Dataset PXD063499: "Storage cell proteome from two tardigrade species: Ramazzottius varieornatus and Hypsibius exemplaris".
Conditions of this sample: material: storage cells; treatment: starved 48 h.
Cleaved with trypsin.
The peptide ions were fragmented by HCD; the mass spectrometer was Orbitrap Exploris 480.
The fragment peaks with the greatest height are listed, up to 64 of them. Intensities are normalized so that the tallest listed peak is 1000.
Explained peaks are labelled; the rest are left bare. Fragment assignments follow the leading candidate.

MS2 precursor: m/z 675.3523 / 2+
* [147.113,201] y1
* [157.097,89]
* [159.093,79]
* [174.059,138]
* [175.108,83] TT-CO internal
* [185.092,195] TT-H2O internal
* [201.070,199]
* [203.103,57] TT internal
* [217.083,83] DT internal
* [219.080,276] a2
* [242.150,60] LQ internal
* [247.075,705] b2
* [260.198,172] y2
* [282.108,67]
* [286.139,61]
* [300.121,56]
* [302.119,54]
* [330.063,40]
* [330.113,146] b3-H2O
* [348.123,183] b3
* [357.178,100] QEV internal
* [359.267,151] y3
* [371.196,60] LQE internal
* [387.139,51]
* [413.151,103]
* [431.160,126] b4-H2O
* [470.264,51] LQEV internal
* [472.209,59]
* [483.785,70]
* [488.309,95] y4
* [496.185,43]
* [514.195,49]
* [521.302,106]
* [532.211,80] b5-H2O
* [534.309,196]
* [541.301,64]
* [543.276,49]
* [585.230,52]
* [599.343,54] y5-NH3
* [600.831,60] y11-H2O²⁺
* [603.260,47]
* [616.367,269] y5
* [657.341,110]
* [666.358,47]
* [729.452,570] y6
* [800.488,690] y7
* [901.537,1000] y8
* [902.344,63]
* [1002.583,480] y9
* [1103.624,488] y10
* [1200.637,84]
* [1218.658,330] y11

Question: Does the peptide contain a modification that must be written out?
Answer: No, none.

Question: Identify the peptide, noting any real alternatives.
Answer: MDTTTALQEVLK, probability 99%

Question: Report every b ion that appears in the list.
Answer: b2 and b3.

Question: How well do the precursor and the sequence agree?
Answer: Compared with the calculated m/z (675.3527), the error amounts to -0.6 ppm.

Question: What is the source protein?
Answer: 40S ribosomal protein S12 (RvY_17065-1, A0A1D1W6Y4, Ramazzottius varieornatus), residues 34 to 45.

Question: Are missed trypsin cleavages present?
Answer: Zero missed sites.